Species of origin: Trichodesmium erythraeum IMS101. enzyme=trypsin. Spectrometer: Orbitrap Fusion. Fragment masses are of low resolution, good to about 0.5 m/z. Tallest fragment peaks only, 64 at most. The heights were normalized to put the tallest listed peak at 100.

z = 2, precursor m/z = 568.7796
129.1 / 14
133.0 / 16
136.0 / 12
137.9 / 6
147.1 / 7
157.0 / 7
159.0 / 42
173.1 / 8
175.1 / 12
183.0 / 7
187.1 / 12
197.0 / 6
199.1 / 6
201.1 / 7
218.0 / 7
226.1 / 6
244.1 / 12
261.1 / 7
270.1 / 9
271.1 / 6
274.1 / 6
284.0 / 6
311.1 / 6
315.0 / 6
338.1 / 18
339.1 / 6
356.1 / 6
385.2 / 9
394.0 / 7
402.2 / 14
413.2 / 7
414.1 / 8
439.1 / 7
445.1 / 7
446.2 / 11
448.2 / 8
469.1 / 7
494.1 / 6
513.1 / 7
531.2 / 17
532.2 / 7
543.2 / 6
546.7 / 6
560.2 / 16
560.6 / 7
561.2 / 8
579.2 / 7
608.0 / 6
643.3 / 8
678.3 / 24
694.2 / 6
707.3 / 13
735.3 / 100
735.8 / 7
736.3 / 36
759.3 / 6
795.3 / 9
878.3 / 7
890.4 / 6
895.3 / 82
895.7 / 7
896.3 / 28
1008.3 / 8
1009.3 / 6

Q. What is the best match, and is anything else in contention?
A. GAIC[Carbamidomethyl]GFENIR - firm

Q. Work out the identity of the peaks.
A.
b2+	129.1
y1-H2O+	157.0
y1+	175.1
y2-H2O+	270.1
y3-NH3+	385.2
y3+ or b4+	402.2
y7++	448.2
y4+	531.2
y4+ 13C	532.2
y5+	678.3
a7+	707.3
y6+	735.3
y7-NH3+	878.3
y7+	895.3
y8+	1008.3
y8+ 13C	1009.3

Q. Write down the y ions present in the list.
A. y1, y4, y5, y6, y7 and y8.

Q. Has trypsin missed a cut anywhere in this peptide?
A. There are none.

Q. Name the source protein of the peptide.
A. SnoaL-like domain-containing protein (Tery_1825, Q114J2), residues 45 to 54.

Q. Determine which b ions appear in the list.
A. b2.